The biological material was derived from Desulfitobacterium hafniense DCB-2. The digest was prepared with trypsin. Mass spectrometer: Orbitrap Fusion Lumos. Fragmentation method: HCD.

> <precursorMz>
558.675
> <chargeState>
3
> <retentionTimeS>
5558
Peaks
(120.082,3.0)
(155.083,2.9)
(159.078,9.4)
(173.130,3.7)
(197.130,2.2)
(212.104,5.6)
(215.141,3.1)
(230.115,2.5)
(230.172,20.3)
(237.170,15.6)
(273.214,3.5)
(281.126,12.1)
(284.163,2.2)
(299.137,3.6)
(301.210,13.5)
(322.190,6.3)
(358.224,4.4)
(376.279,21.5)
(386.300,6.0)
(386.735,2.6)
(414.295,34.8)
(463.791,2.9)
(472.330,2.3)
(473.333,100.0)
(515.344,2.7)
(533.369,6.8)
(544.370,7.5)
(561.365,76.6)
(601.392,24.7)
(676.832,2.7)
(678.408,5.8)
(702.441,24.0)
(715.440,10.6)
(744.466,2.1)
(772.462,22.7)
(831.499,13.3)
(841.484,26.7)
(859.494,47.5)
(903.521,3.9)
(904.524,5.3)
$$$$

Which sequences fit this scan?
[+229.1629]-AIFPGGSITGAPK[+229.1629] (high, 99%)

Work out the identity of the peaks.
y2 (473.333), b3 (561.365), b7 (859.494), b2 (414.295), b7-H2O (841.484), y4 (601.392), y5 (702.441), b6 (772.462), y1 (376.279), whole tag (230.172), y2^2+ (237.170), b1 (301.210), a7 (831.499), b5 (715.440), internal-TG (159.078), y3 (544.370), a3 (533.369), a2 (386.300), y12-H2O^2+ (678.408), internal-PGG (212.104), internal-PGGS (299.137), a1 (273.214), internal-IT (215.141), imm. F (120.082), internal-PG (155.083), internal-TGA (230.115), internal-IT-H2O (197.130), a6 (744.466)

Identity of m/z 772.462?
For m/z 772.462, the assignment is b6: the first 6 residues (AIFPGG), charge 1+.